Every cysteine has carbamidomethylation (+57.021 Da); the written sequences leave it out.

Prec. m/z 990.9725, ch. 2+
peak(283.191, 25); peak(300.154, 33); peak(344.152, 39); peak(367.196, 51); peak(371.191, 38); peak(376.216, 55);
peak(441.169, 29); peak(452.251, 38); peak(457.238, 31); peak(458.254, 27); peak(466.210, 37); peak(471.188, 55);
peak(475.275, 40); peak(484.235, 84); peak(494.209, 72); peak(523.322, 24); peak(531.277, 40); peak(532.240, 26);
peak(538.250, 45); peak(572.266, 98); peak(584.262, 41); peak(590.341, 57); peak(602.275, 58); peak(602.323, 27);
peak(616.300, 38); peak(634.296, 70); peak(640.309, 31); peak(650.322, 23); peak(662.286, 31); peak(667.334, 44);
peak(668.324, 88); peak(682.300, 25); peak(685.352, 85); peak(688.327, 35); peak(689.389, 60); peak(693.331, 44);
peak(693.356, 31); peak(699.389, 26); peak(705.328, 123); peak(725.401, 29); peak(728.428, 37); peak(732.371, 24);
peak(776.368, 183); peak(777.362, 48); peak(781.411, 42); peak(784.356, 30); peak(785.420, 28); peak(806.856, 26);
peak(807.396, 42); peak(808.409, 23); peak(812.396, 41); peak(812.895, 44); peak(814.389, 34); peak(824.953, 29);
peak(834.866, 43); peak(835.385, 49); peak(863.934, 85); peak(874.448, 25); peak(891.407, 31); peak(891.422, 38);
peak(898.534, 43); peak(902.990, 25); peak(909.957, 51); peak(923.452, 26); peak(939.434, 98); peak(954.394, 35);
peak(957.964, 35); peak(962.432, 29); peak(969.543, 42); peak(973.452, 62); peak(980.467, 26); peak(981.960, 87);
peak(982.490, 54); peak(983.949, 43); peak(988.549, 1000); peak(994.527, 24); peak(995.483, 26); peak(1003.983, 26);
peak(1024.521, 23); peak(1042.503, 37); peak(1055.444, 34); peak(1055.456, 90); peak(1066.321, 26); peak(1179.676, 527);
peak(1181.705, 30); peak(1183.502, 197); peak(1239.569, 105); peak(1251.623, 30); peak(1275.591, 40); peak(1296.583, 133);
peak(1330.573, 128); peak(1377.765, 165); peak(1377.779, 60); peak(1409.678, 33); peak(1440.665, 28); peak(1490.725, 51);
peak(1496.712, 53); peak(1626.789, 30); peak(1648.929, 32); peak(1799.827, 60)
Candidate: IDAANSLIEDYAACLEGR
Confidence in the match: 99%
Elemental formula: C83H133N23O31S; Calculated mass: 1979.9259 Da; Precursor error: +2.3 ppm; Share of listed intensity explained: 24%; Backbone bonds with an ion: 10 of 17; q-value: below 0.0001; Order not shown by the fragments: I1-A3, E9-D10, C14-R18
Peaks accounted for: 300.154 is b3 | 344.152 is y3-NH3 | 371.191 is b4 | 457.238 is y4-NH3 | 572.266 is b6 | 634.296 is y5 | 667.334 is b7-H2O | 668.324 is b7-NH3 | 685.352 is b7 | 705.328 is y6 | 776.368 is y7 | 781.411 is b8-NH3 | 939.434 is y8 | 981.960 is precursor-H2O 2+ | 1042.503 is b10 | 1183.502 is y10 | 1296.583 is y11 | 1409.678 is y12 | 1496.712 is y13

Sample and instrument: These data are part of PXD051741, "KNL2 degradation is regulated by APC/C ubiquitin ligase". The sample comes from Arabidopsis thaliana. Recorded for this sample: extract: IgG bead affinity purification, in-gel tryptic digest. Digestion of the proteins employed trypsin. Mass spectrometer: maXis.